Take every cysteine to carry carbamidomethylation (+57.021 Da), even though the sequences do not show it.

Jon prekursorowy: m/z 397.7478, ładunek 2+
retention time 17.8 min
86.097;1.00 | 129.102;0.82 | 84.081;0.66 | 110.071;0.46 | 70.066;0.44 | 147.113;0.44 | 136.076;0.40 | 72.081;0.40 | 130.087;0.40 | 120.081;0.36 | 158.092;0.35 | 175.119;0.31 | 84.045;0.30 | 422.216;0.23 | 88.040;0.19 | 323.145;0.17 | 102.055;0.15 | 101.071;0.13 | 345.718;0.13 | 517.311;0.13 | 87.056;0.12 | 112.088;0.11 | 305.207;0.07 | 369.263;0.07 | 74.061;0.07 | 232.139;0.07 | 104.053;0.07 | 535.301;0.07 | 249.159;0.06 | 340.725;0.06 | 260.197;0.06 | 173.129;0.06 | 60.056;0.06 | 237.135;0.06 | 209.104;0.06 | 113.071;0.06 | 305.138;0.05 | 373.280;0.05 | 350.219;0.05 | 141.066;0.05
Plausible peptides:
1. NAHVLIK (prob. 98%)
Elemental formula: C36H63N11O9
Calculated mass: 793.4810 Da
Mass error: +0.0 ppm
Intensity explained: 63%
Backbone bonds with an ion: 6 of 6
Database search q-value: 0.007
Observed mass: 793.481 Da
Order not shown by the fragments: none
Labelled peaks:
147.113 y(1)
260.197 y(2)
373.280 y(3)
305.207 y(5)^2
340.725 y(6)^2
323.145 b(3)
422.216 b(4)
535.301 b(5)
129.102 y(1)-H2O
130.087 y(1)-NH3
305.138 b(3)-H2O
87.056 a(1)
158.092 a(2)
209.104 internal AH
237.135 internal HV
350.219 internal HVL
72.081 imm. V
84.081 imm. K-NH3
86.097 imm. L/I
110.071 imm. H

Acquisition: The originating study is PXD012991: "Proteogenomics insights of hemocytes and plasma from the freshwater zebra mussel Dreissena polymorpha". The sample analysed here came from Dreissena polymorpha. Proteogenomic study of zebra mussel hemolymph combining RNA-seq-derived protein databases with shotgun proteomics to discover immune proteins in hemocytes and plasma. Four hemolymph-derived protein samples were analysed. Enzymatic digestion was performed using trypsin. The instrument was Q Exactive.